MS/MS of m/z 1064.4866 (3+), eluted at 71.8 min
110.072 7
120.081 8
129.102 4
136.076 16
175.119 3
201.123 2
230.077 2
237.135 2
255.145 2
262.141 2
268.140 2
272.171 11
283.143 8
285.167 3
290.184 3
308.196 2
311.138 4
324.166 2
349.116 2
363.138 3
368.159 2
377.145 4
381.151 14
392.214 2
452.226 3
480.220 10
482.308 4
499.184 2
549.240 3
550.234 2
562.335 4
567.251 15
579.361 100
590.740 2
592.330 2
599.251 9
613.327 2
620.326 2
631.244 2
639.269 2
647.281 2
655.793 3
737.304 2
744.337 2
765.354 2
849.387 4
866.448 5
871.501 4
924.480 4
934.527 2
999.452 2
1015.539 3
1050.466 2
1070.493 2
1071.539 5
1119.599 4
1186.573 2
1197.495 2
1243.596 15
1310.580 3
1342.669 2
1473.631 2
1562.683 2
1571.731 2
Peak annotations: y5 at 579.361 | immonium Y at 136.076 | y11 at 1243.596 | b5 at 567.251 | b3 at 381.151 | y2 at 272.171 | b4 at 480.220 | b11^2 at 599.251 | immonium F at 120.081 | PGQ internal at 283.143 | immonium H at 110.072 | y9 at 1071.539 | YF internal at 311.138 | y8 at 924.480 | b8 at 849.387 | y4 at 482.308 | FDN internal at 377.145 | y5-NH3 at 562.335 | b5-H2O at 549.240 | b12 at 1310.580 | b12^2 at 655.793 | y1 at 175.119 | y5^2 at 290.184 | a4 at 452.226 | b3-H2O at 363.138 | y10 at 1186.573 | b11 at 1197.495 | DN internal at 230.077 | b10 at 1050.466 | b11-NH3^2 at 590.740 | PPL internal at 308.196 | b13 at 1473.631 | y12 at 1342.669 | y14 at 1571.731 | HV internal at 237.135 | HVS internal at 324.166 | b6-NH3 at 647.281 | y2-NH3 at 255.145 | SNM(ox) internal at 349.116
Rank 1: DQHVSPGQSNM(ox)LYFDNVGDFTEDPPLPR
Posterior probability: 99%
Alternative assignments: none in contention
Chemical formula: C139H203N37O48S; Precursor error: +2.4 ppm; Share of listed intensity explained: 82%; Bonds covered: 18 of 27; Source protein: Protein mushroom body miniature (mbm, Q9VPM5); Location: 123-150; Taxon: Drosophila melanogaster; Observed mass: 3190.438 Da

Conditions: The origin of the sample is Drosophila melanogaster. For digestion, trypsin was used. Spectra were acquired by HCD fragmentation; the instrument was Q Exactive.